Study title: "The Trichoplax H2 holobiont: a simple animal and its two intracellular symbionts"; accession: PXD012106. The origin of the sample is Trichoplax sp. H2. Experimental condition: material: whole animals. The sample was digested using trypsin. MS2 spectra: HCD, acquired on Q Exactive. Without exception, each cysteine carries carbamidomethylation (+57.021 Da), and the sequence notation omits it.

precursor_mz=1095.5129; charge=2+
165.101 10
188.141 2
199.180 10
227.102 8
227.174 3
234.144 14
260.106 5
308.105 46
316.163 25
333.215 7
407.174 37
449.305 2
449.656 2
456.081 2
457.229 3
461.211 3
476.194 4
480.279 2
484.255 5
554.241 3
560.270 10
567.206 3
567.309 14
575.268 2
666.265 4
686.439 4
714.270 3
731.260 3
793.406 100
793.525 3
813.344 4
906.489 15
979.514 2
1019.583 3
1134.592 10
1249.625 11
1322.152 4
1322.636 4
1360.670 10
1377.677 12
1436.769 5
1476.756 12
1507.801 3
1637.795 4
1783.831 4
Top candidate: FCVFCVQDDIIPESFVSK 0.99
Modifications: only the fixed ones | Molecular formula: C99H148N22O30S2 | Monoisotopic mass: 2189.0173 Da | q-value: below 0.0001 | Protein match: MI domain-containing protein (TRIADDRAFT_64126, B3S3I2) | Order taken from the database: F1-C2, P12-E13, S17-K18
Ions assigned: 234.144 is y(2); 333.215 is y(3); 480.279 is y(4); 567.309 is y(5); 793.406 is y(7); 906.489 is y(8); 1019.583 is y(9); 1134.592 is y(10); 1249.625 is y(11); 1377.677 is y(12); 1476.756 is y(13); 1783.831 is y(15); 308.105 is b(2); 407.174 is b(3); 554.241 is b(4); 714.270 is b(5); 813.344 is b(6); 1360.670 is y(12)-NH3; 199.180 is int(II-CO); 227.102 is int(PE); 227.174 is int(II); 260.106 is int(CV); 457.229 is int(DDII); 560.270 is int(PESFV); 567.206 is int(CVFC)